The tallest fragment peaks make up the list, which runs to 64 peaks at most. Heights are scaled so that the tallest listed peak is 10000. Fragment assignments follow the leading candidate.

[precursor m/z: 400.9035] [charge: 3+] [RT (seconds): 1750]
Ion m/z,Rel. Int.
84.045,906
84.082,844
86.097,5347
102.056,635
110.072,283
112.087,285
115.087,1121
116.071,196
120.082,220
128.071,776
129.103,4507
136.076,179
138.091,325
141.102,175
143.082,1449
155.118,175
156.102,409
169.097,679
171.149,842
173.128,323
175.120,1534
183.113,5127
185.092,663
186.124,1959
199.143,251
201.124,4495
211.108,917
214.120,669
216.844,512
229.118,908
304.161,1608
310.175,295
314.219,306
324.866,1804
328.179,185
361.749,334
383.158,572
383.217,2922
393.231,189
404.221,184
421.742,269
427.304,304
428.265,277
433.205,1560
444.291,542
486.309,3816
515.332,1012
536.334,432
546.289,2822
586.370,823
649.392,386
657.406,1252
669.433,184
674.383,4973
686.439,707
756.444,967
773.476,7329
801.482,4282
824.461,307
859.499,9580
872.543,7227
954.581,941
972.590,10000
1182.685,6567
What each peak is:
84.045	immonium E-18
84.082	immonium K-17
86.097	immonium L/I
102.056	a1
112.087	immonium R-17
175.120	y1
186.124	internal GK
201.124	a2
211.108	b2-18
229.118	b2
304.161	y2
314.219	internal GKK
324.866	y8(3+)
393.231	y6-17(2+)
421.742	y7-17(2+)
427.304	internal LGKK
433.205	y3
536.334	y9(2+)
546.289	y4
674.383	y5
859.499	y7
954.581	y8-18
972.590	y8
Assignment: EVLGKKLEER [99%]
Modified residues: none | Monoisotopic mass: 1199.6874 Da | Cleavages seen: 8 of 9 | From protein: Barrier-to-autointegration factor (BANF1, O75531) | Location: 28-37 | Observed mass: 1199.689 Da

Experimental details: Derived from Homo sapiens. Sample details: extract: MHC class I immunoprecipitated peptides. A protease was not used on the sample before the peptides were measured. Spectra were acquired on orbitrap.